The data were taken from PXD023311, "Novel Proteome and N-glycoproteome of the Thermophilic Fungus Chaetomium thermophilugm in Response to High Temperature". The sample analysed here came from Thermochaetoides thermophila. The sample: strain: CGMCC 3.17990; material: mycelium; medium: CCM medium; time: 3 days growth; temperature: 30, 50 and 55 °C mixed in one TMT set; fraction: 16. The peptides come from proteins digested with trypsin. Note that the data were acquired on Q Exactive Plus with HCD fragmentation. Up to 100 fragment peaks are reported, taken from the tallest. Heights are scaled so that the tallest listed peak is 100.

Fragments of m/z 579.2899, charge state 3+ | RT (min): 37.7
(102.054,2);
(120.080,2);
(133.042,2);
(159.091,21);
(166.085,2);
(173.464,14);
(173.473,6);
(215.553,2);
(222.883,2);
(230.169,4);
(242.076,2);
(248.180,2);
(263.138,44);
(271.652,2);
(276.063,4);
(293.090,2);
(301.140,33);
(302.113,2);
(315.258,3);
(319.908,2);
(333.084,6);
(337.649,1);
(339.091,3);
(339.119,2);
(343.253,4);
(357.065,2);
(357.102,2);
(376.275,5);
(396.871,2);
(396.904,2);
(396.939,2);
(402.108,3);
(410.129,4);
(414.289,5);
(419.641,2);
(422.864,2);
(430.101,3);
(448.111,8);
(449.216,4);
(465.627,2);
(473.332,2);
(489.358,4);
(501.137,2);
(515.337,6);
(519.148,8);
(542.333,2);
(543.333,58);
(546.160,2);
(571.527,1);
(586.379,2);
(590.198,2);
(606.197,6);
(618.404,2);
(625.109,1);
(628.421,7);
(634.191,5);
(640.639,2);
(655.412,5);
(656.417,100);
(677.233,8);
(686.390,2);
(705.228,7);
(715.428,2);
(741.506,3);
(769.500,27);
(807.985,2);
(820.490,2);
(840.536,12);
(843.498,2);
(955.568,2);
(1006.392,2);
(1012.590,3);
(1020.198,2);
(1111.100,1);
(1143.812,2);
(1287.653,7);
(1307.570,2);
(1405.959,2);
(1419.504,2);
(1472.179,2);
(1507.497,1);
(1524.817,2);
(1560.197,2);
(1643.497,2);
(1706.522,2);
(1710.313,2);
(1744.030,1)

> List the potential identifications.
{"[TMT6plex]-LAELIAN[Deamidated]GC[Carbamidomethyl]DWPF": "very strong"}

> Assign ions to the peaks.
166.085 → y1 +F
263.138 → y2 +P
449.216 → y3 +W
343.253 → b1 +[TMT6plex]-L
414.289 → b2 +A
543.333 → b3 +E
656.417 → b4 +L
769.500 → b5 +I
840.536 → b6 +A
955.568 → b7 +N[Deamidated]
1012.590 → b8 +G
1287.653 → b10 +C[Carbamidomethyl]D
315.258 → a1
515.337 → a3
628.421 → a4
741.506 → a5
276.063 → int(C[Carbamidomethyl]D)
302.113 → int(DW)
333.084 → int(N[Deamidated]GC[Carbamidomethyl])
448.111 → int(N[Deamidated]GC[Carbamidomethyl]D)
102.054 → imm E
120.080 → imm F
133.042 → imm C(cam)
159.091 → imm W
230.169 → whole tag

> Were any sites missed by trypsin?
Missed sites: 0.